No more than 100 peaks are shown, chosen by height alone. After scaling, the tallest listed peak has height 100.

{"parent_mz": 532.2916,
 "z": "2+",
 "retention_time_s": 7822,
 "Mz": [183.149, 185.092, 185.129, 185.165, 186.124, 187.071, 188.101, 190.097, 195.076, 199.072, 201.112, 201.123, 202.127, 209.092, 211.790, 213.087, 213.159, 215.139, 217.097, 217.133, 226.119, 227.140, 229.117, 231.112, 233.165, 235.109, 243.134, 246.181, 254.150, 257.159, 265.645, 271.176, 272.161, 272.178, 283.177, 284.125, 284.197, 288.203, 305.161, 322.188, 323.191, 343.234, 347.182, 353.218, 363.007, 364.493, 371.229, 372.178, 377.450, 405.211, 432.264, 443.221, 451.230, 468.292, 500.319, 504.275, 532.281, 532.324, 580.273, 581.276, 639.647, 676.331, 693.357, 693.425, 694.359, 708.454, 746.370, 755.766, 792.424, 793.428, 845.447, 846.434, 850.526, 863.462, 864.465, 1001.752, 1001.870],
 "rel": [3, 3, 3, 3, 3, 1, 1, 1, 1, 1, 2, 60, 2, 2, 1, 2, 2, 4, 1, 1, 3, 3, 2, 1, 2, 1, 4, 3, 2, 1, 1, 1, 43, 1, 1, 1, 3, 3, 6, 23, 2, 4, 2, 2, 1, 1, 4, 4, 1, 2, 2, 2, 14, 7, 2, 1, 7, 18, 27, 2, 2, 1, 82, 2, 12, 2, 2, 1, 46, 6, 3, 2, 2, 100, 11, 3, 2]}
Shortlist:
- SLAVLEEFR, 99%
Chemical formula: C48H78N12O15
Intensity explained: 81%
Backbone bonds with an ion: 6 of 8
Protein: Uncharacterized N-acetyltransferase CT2212 (CT2212, P59599)
Organism: Chlorobaculum tepidum
Order not shown by the fragments: S1-L2, F8-R9
Annotation: int(LA) 185.129 | int(VL-CO) 185.165 | b2 201.123 | b2 iso1 202.127 | int(VL) 213.159 | int(LE-CO) 215.139 | int(LE) 243.134 | b3-H2O 254.150 | b3 272.161 | int(LAV) 284.197 | y2-NH3 305.161 | y2 322.188 | y2 iso1 323.191 | a4 343.234 | y5^2 347.182 | b4-H2O 353.218 | b4 371.229 | int(LEE) 372.178 | y3 451.230 | y4 580.273 | y4 iso1 581.276 | y5-NH3 676.331 | y5 693.357 | y5 iso1 694.359 | y6 792.424 | y6 iso1 793.428 | y7-H2O 845.447 | y7-NH3 846.434 | y7 863.462 | y7 iso1 864.465

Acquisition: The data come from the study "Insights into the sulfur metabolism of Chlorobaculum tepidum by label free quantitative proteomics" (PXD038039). Species: Chlorobaculum tepidum TLS. The digestion used trypsin. For these spectra the fragmentation method was HCD.